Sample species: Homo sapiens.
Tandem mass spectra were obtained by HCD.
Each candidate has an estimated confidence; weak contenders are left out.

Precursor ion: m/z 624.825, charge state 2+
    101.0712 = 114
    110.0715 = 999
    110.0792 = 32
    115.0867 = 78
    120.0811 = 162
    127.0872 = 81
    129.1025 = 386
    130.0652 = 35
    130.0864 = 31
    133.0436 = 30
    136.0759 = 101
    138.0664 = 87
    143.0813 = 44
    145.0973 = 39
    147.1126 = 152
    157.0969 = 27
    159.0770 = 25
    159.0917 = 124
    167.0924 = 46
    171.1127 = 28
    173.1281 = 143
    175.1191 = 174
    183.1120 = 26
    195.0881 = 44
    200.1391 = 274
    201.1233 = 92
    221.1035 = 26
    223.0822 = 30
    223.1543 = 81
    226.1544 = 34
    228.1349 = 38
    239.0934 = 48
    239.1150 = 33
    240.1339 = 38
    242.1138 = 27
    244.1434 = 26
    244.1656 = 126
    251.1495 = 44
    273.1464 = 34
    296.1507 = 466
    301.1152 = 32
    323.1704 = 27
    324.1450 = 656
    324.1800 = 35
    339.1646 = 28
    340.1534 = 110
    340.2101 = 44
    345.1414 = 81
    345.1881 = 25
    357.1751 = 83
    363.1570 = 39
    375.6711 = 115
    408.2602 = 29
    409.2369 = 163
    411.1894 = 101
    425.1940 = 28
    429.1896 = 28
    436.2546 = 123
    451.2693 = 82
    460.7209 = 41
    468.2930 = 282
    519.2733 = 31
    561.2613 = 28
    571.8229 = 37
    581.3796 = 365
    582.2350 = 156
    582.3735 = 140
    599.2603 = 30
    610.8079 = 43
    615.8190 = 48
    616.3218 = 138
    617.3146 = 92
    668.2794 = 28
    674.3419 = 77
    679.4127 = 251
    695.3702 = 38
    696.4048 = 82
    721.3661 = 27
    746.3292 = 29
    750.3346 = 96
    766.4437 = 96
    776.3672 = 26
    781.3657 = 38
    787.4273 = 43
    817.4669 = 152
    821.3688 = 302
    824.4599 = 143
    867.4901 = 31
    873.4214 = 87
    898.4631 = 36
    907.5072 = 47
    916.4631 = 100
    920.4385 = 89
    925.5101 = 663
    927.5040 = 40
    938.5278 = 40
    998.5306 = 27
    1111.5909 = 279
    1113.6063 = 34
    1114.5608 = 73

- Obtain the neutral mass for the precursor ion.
  Neutral mass = 2 × (m/z − 1.00728) = 1247.635 Da.

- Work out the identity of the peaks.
  175.1191 -> y1 +R, 468.2930 -> y4 +PPV, 581.3796 -> y5 +L, 696.4048 -> y6 +D, 824.4599 -> y7 +Q, 925.5101 -> y8 +T, 1111.5909 -> y9 +W, 324.1450 -> b2 +HW, 425.1940 -> b3 +T, 668.2794 -> b5 +QD, 781.3657 -> b6 +L, 451.2693 -> y4-NH3, 907.5072 -> y8-H2O, 296.1507 -> a2, 615.8190 -> prec-H2O²⁺, 345.1414 -> int TQD, 357.1751 -> int QDL, 101.0712 -> imm. Q, 110.0715 -> imm. H, 159.0917 -> imm. W

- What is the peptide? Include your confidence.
  1. HWTQDLPPVR | confident, 99%